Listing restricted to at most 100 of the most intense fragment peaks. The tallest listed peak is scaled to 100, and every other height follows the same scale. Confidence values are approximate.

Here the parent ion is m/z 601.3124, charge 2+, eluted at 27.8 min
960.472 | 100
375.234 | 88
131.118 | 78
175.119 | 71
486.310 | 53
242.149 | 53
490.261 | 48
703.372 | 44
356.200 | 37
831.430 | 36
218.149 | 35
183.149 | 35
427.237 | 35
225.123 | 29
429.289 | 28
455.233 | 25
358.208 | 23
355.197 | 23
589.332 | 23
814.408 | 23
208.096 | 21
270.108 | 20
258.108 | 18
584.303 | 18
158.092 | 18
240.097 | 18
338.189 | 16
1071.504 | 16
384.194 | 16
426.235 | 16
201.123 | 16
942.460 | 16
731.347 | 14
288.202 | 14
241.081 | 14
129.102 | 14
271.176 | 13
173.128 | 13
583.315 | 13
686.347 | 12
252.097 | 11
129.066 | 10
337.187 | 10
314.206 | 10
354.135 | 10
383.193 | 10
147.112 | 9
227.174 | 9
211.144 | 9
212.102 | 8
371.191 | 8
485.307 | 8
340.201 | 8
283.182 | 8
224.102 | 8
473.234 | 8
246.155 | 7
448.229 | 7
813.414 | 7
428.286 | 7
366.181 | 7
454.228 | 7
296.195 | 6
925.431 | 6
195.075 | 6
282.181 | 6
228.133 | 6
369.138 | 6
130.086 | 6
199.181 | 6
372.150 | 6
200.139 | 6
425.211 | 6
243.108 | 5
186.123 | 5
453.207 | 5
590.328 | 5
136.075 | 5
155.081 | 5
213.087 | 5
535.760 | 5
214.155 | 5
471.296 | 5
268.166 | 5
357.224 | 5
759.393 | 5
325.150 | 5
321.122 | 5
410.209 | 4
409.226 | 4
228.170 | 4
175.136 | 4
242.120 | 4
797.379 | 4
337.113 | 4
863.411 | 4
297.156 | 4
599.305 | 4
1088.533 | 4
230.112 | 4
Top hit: LQEQNVDSLR
Chance of being right: 99%
Calculated monoisotopic mass: 1200.6099 Da
Precursor error: +0.3 ppm
From protein: Protein translocase subunit SecD (secD, B4EU15)
Protein positions: 146-155
Taxon: Proteus mirabilis
Measured neutral mass: 1200.610 Da
Stretches of unproven order: none
Interpreted peaks: y1 at 175.119; y2 at 288.202; y3 at 375.234; y4 at 490.261; y5 at 589.332; y6 at 703.372; y7 at 831.430; y8 at 960.472; y9 at 1088.533; b2 at 242.149; b3 at 371.191; y1-NH3 at 158.092; y2-NH3 at 271.176; y3-H2O at 357.224; y3-NH3 at 358.208; y4-NH3 at 473.234; y6-NH3 at 686.347; y7-H2O at 813.414; y7-NH3 at 814.408; y8-H2O at 942.460; y9-NH3 at 1071.504; y9-H2O++ at 535.760; b2-NH3 at 225.123; a2 at 214.155; int. SL-CO at 173.128; int. SL at 201.123; int. QE-CO at 230.112; int. QE-H2O at 240.097; int. QN at 243.108; int. QE at 258.108; int. EQN at 372.150

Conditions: The study covers Candida albicans and Proteus mirabilis HI4320. The digesting enzyme was trypsin. Spectra were acquired on Q Exactive HF.